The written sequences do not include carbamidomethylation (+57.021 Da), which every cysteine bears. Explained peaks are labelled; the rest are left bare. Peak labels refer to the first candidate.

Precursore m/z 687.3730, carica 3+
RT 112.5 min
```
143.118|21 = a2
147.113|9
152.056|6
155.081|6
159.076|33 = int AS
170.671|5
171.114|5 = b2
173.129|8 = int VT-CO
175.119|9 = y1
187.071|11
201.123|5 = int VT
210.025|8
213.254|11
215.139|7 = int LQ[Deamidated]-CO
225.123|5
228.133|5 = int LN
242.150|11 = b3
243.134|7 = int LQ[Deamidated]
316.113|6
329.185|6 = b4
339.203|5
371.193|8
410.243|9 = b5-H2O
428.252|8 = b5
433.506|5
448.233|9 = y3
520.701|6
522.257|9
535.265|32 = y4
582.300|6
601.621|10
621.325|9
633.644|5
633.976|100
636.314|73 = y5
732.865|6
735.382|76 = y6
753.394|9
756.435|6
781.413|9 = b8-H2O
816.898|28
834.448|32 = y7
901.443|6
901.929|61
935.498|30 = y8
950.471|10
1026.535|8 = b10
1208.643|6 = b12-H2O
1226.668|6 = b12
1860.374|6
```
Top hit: GIASVLQ[Deamidated]ELNVTVVTSLCR (tentative, 55%); else GIASVLQELN[Deamidated]VTVVTSLCR (tentative, 45%)
Protein's organism: Homo sapiens
Precursor neutral mass: 2059.097 Da

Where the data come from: The biological material was derived from Homo sapiens. Experimental condition: material: lung tissue; clinical group: lung adenocarcinoma tumor; method: nanoLC-MS/MS, Q Exactive Plus, data-dependent, label-free. For digestion, trypsin was used. Peptides were fragmented with HCD.